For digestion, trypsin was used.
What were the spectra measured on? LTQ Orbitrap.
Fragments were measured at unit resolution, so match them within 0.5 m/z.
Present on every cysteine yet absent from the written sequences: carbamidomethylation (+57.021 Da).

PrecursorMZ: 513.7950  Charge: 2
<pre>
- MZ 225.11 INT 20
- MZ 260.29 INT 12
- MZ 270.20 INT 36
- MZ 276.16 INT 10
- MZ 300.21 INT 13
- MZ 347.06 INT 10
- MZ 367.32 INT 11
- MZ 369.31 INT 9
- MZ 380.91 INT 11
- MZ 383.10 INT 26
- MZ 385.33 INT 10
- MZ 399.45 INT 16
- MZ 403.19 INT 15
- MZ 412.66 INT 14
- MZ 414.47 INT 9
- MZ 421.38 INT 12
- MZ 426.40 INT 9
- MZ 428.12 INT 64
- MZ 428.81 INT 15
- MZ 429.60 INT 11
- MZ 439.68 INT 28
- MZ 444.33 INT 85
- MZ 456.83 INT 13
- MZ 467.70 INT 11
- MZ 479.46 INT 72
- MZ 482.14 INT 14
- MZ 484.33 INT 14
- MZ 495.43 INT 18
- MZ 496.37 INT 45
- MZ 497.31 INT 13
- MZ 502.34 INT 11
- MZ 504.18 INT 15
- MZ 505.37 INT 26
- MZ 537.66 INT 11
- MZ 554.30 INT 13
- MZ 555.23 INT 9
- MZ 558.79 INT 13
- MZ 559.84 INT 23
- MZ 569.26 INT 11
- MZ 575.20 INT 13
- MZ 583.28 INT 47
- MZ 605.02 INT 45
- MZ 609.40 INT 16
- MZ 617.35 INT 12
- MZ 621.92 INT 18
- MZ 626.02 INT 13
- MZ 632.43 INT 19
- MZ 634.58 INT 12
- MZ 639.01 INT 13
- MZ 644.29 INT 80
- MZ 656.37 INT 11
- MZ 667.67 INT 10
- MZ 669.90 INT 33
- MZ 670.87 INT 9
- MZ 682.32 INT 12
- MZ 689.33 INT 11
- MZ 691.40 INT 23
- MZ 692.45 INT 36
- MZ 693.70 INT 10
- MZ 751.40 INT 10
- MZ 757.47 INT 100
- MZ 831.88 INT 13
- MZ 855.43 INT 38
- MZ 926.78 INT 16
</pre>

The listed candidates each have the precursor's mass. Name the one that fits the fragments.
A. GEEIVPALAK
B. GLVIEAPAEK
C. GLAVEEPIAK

B
b and y ions matched to peaks: 1 for A, 10 for B and 2 for C.

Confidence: 99%
Peaks accounted for: 270.20: b3 | 276.16: y2 | 347.06: y3 | 383.10: b4 | 428.81: y8++ | 444.33: y4 | 583.28: b6 | 644.29: y6 | 751.40: b8 | 757.47: y7